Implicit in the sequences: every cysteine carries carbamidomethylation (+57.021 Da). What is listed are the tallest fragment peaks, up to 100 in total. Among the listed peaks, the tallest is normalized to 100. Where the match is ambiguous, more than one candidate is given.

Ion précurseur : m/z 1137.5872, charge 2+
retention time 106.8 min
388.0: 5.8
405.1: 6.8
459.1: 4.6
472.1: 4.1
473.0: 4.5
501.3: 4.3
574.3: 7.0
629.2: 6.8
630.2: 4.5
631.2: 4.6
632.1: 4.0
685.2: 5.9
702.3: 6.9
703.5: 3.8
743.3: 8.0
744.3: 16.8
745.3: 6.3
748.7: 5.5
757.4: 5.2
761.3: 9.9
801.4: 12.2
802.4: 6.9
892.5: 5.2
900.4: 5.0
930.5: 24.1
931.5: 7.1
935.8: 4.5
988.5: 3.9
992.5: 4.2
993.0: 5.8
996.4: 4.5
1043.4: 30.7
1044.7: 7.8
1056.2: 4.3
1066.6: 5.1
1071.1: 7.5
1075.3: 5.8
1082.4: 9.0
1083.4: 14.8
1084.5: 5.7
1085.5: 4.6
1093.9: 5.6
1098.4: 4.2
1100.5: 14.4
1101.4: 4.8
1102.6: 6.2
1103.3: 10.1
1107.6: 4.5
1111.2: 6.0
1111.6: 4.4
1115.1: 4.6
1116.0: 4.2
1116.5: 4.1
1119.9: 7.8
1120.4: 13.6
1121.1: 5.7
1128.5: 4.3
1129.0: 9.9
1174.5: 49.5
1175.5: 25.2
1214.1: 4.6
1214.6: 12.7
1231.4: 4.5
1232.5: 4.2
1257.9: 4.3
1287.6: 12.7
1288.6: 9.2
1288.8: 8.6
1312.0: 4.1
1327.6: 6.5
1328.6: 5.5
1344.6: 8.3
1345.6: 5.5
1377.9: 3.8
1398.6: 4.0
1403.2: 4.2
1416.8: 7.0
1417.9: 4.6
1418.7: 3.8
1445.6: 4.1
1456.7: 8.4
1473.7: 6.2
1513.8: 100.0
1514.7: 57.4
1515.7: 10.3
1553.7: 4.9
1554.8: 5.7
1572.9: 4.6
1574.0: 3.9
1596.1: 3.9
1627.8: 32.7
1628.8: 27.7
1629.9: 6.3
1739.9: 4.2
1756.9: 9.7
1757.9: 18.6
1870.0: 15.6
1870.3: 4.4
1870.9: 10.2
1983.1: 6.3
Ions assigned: 405.1 [b3], 459.1 [y4], 501.3 [b4-NH3], 574.3 [y5], 629.2 [b5-H2O], 685.2 [y6-NH3], 702.3 [y6], 743.3 [b6-H2O], 744.3 [b6-NH3], 745.3 [b6-NH3 isotope], 757.4 [y13++], 761.3 [b6], 801.4 [y7], 802.4 [y7 isotope], 930.5 [y8], 931.5 [y8 isotope], 1043.4 [y9], 1082.4 [b9-H2O], 1083.4 [b9-NH3], 1084.5 [b9-NH3 isotope], 1100.5 [b9], 1101.4 [b9 isotope], 1174.5 [y10], 1175.5 [y10 isotope], 1214.6 [b10-NH3], 1231.4 [b10], 1232.5 [b10 isotope], 1287.6 [y11], 1288.6 [y11 isotope], 1327.6 [b11-NH3], 1328.6 [b11-NH3 isotope], 1344.6 [b11], 1345.6 [b11 isotope], 1398.6 [y12-H2O], 1416.8 [y12], 1417.9 [y12 isotope], 1456.7 [b12-NH3], 1473.7 [b12], 1513.8 [y13], 1514.7 [y13 isotope], 1554.8 [b13-H2O], 1572.9 [b13], 1574.0 [b13 isotope], 1627.8 [y14], 1628.8 [y14 isotope], 1756.9 [y15], 1870.0 [y16]
Candidates, best first:
#1 QYLIENPEIMLEVQDALQK | leaning
#2 QYLLENPEIMLEVQDALQK | doubtful
The I/L forms fit the peaks equally well.
Neutral mass: 2273.160 Da

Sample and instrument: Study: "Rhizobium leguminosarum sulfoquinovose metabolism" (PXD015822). Source organism: Rhizobium cf. leguminosarum. The study examines how Rhizobium leguminosarum metabolises sulfoquinovose by comparing whole-cell proteomes of cultures grown with and without sulfoquinovose. Five biological replicates per growth condition were analysed by label-free quantification. The sample: material: whole cell lysate; treatment: sulfoquinovose. Digestion protease: trypsin. The instrument was LTQ Orbitrap Elite, and the fragmentation method was CID. Fragment m/z values are accurate only to about 0.5.